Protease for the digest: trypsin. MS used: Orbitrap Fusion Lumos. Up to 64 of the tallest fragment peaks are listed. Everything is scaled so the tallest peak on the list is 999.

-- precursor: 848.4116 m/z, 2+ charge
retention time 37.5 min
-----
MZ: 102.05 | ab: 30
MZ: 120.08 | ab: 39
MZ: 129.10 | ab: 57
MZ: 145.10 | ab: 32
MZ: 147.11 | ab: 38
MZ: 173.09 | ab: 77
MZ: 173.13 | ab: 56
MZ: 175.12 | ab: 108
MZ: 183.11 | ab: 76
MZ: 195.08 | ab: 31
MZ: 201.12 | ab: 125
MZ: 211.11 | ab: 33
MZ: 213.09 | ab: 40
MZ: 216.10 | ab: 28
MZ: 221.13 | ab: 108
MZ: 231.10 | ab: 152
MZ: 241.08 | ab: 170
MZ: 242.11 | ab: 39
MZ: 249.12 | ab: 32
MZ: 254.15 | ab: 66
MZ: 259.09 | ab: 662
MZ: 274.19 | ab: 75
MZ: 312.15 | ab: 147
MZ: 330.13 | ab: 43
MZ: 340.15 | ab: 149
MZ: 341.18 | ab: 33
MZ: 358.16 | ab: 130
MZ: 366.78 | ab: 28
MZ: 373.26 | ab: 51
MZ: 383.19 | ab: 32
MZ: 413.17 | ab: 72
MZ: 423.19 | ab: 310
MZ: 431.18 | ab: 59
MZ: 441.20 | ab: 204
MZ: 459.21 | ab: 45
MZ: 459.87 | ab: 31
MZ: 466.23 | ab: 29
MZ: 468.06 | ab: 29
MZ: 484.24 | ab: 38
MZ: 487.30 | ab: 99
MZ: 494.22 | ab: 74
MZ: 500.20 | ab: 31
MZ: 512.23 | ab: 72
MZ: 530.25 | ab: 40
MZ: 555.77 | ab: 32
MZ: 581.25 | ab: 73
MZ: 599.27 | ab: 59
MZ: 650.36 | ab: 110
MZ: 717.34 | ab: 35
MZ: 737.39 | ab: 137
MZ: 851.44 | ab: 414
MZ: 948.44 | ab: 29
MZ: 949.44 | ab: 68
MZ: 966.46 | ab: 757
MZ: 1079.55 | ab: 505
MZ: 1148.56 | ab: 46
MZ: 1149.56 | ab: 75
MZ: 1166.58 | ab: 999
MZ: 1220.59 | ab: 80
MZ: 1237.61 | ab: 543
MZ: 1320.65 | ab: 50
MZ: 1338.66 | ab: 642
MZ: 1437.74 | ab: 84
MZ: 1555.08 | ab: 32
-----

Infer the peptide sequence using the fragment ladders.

Precursor neutral mass is 1694.809 Da (m/z 848.4116, charge state 2+).

y series, read from the C-terminus, starting from water plus a proton (19.018):
y1 175.12: +156.10 = R
y2 274.19: +99.07 = V
y3 373.26: +99.07 = V
y4 487.30: +114.04 = N
y5 650.36: +163.06 = Y
y6 737.39: +87.03 = S
y7 851.44: +114.05 = N
y8 966.46: +115.02 = D
y9 1079.55: +113.09 = L/I
y10 1166.58: +87.03 = S
y11 1237.61: +71.03 = A
y12 1338.66: +101.05 = T
y13 1437.74: +99.08 = V
How far from the last y ion to MH+? 258.08 = maybe E + E

Start at 1.007 (a proton) and follow the b series from the N-terminus:
b2 259.09: +258.08 = maybe E + E
b3 358.16: +99.07 = V
b4 459.21: +101.05 = T
b5 530.25: +71.04 = A

Putting the steps together: <gap 258.08>VTASLDNSYNVVR. This is not a full sequence. Leu and Ile weigh the same, so both are written L.

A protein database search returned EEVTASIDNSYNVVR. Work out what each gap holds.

258.08 Da is EE, whose residues add up to 258.085.
Calculated mass 1694.811 Da; observed 1694.809 Da.

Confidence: confident
Fragment matches: a(1) = 102.05, internal-TA-28 = 145.10, internal-TA = 173.09, internal-VT-28 = 173.13, y(1) = 175.12, internal-VT-18 = 183.11, internal-VT = 201.12, a(2) = 231.10, b(2)-18 = 241.08, b(2) = 259.09, y(2) = 274.19, b(3)-18 = 340.15, b(3) = 358.16, y(3) = 373.26, b(4)-18 = 441.20, b(4) = 459.21, y(4) = 487.30, b(5)-18 = 512.23, b(5) = 530.25, b(6)-18 = 599.27, y(5) = 650.36, y(6) = 737.39, y(7) = 851.44, y(8)-17 = 949.44, y(8) = 966.46, y(9) = 1079.55, y(10)-18 = 1148.56, y(10)-17 = 1149.56, y(10) = 1166.58, y(11)-17 = 1220.59, y(11) = 1237.61, y(12)-18 = 1320.65, y(12) = 1338.66, y(13) = 1437.74